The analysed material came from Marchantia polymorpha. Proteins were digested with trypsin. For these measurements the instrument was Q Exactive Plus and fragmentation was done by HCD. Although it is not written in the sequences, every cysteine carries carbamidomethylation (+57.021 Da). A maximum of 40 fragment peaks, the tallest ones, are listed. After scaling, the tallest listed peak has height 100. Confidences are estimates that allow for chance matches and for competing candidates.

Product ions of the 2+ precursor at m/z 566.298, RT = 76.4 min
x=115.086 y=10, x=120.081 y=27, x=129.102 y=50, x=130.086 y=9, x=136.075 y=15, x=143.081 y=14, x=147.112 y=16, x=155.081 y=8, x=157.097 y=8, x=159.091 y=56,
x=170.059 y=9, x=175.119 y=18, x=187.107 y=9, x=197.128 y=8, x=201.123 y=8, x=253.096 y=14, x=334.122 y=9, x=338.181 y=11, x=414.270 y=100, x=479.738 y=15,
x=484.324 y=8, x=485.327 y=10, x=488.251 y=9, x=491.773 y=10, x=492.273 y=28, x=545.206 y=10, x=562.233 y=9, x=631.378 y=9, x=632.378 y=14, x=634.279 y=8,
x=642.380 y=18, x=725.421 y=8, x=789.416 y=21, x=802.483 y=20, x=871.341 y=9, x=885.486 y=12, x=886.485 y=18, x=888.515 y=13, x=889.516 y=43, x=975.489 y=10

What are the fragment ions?
- 129.102: a2
- 130.086: y1-NH3
- 147.112: y1
- 155.081: internal-PG
- 157.097: b2
- 159.091: Imm-W
- 334.122: internal-WM(ox)
- 414.270: y4
- 479.738: y8-NH3++
- 488.251: y8++
- 562.233: internal-WM(ox)LD
- 642.380: y6
- 725.421: y7-CH4SO
- 789.416: y7
- 975.489: y8

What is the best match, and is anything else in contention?
GVWM(ox)LDPGIK
Reliability: near certain

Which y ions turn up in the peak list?
y1, y4, y6, y7 and y8.